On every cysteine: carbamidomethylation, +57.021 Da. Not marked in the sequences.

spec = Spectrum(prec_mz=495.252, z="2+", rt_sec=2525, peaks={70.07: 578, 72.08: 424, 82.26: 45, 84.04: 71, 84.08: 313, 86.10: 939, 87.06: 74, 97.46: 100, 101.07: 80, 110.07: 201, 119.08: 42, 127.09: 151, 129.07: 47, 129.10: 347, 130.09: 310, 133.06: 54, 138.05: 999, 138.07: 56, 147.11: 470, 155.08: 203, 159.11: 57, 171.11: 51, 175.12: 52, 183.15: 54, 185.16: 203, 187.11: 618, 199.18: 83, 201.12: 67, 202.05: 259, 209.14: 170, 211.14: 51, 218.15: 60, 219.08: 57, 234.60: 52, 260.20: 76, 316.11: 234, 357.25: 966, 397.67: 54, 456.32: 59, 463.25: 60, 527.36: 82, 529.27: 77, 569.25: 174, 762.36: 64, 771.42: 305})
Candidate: AM(ox)DEAVPLK (99%)
Mods: oxidation on M2
Calculated monoisotopic mass: 988.4899 Da
Intensity explained: 61%
Organism: Chlamydomonas reinhardtii
Observed mass: 988.489 Da
Peak assignments: Imm-P at 70.07; Imm-V at 72.08; Imm-E-H2O at 84.04; Imm-K-NH3 at 84.08; Imm-L/I at 86.10; y1-H2O at 129.10; y1-NH3 at 130.09; y1 at 147.11; b2-CH4SO at 155.08; AV internal at 171.11; PL-CO internal at 183.15; PL internal at 211.14; b2 at 219.08; y2 at 260.20; DEA internal at 316.11; y3 at 357.25; y4 at 456.32; prec-CH4SO++ at 463.25; y5 at 527.36; b6-CH4SO at 569.25; y7 at 771.42

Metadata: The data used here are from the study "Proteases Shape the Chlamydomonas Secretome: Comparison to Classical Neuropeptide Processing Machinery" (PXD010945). The biological source of the sample is Chlamydomonas reinhardtii. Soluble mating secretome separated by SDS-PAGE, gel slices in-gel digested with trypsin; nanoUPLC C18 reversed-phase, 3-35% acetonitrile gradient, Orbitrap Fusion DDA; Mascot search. Experimental condition: material: soluble secretome of mating gametes; extract: SDS-PAGE gel slice, tryptic digest. Protein digestion was performed with trypsin. Instrument: Orbitrap Fusion.